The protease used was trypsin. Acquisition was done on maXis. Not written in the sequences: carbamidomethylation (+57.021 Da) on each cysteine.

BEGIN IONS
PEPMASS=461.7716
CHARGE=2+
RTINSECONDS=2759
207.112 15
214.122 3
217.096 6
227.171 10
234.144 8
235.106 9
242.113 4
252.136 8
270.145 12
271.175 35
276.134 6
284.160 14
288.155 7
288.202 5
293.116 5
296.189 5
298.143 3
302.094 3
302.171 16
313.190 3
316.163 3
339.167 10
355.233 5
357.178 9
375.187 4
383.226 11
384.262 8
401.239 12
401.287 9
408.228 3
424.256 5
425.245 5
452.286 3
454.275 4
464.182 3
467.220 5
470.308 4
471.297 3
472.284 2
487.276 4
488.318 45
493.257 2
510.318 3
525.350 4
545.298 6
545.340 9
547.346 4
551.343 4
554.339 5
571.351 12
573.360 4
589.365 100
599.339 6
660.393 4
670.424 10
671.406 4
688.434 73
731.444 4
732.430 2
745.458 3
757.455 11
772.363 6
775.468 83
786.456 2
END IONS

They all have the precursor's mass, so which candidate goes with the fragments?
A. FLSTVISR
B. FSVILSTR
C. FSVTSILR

Best fit: C

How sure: 99%
Labelled peaks: a2 (207.112), b2-H2O (217.096), b2 (235.106), internal SVT-H2O (270.145), y2-NH3 (271.175), internal TSI-H2O (284.160), internal SVT (288.155), y2 (288.202), internal TSI (302.171), b3-H2O (316.163), internal SVTS (375.187), y3-NH3 (384.262), internal VTSI (401.239), y3 (401.287), y4-H2O (470.308), y4-NH3 (471.297), y4 (488.318), y5-H2O (571.351), y5 (589.365), y6-H2O (670.424), y6-NH3 (671.406), y6 (688.434), y7-H2O (757.455), y7 (775.468)